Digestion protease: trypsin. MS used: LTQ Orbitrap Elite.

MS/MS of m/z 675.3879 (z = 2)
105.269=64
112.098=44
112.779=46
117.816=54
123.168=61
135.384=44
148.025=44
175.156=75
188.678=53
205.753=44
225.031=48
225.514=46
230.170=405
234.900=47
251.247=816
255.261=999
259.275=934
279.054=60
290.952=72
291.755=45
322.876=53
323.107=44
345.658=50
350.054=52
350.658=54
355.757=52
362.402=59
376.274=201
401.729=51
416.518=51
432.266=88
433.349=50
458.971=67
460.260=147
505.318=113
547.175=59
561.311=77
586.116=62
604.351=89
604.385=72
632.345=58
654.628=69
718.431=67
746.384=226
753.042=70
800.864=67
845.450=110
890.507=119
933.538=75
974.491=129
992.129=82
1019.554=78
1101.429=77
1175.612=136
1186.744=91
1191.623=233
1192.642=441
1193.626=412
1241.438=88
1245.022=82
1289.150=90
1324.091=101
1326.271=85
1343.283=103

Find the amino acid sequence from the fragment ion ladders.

Precursor m/z 675.3879 at 2+ works out to 1348.761 Da neutral mass.

The y ions, taken from the C-terminus, build up from water plus a proton (19.018):
y1 376.274: +357.256 = K(+229.16)
y2 505.318: +129.044 = E
y3 604.385: +99.067 = V
y4 718.431: +114.046 = N
y6 890.507: +172.076 = a gap that may be A + T (this step gives no order)
y7 1019.554: +129.047 = E
What is left from the last y ion to MH+: 330.21 = T with the terminal +229.16

b ladder, read from the N-terminal end, beginning with a proton (1.007):
b2 460.260: +459.253 = a gap that may be E + T, or M + V, after taking off the terminal +229.16 (this step gives no order)
b3 561.311: +101.051 = T
b4 632.345: +71.034 = A
b5 746.384: +114.039 = N
b6 845.450: +99.066 = V
b7 974.491: +129.041 = E
Subtracting water and the last b ion from MH+: 357.27 = K(+229.16)

This spectrum was matched to [TMT6plex]-TETANVEK[TMT6plex], which has a computed mass of 1348.760 Da.

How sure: very strong
Matched peaks: [(376.27, "y1"), (505.32, "y2"), (604.39, "y3"), (718.43, "y4"), (890.51, "y6"), (1019.55, "y7"), (460.26, "b2"), (561.31, "b3"), (632.35, "b4"), (746.38, "b5"), (845.45, "b6"), (974.49, "b7"), (432.27, "a2"), (604.35, "a4"), (230.17, "tag ion")]